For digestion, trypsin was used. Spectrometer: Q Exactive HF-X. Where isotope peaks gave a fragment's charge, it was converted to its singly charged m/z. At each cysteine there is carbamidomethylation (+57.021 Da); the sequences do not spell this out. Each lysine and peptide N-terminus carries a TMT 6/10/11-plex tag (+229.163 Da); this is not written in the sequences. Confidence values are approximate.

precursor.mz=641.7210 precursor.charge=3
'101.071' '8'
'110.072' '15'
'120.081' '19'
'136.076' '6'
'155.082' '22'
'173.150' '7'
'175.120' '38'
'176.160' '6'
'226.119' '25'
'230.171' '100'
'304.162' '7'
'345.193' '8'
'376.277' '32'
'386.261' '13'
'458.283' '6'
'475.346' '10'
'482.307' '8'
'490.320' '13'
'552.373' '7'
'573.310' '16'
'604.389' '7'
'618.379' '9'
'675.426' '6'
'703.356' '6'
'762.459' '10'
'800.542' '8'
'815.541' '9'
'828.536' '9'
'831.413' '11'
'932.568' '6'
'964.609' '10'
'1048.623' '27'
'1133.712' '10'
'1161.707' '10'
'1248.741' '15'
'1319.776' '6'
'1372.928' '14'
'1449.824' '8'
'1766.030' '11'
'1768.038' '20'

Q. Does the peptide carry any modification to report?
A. None to report.

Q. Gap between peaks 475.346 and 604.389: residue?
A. The distance between the peaks is 129.043, which fits the residue mass of glutamate (E), 129.043.

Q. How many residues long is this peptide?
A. Length: 12 residues.

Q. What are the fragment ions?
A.
| m/z | ion |
|---|---|
| 376.28 | y1 |
| 475.35 | y2 |
| 604.39 | y3 |
| 675.43 | y4 |
| 762.46 | y5 |
| 932.57 | y7 |
| 828.54 | b4 |
| 1048.62 | b6 |
| 1161.71 | b7 |
| 1248.74 | b8 |
| 1319.78 | b9 |
| 800.54 | a4 |
| 1133.71 | a7 |
| 136.08 | immonium Y |
| 230.17 | tag ion |

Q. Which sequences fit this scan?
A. KGPSYGLSAEVK, high

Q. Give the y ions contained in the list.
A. y1, y2, y3, y4, y5 and y7.

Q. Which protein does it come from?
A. Calponin-2 (CNN2, Q99439), residues 8 to 19; it is shared, with other genes numbering 1.

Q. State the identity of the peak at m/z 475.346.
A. The ion at m/z 475.346 is y2, corresponding to the last 2 residues (VK), charge 1+.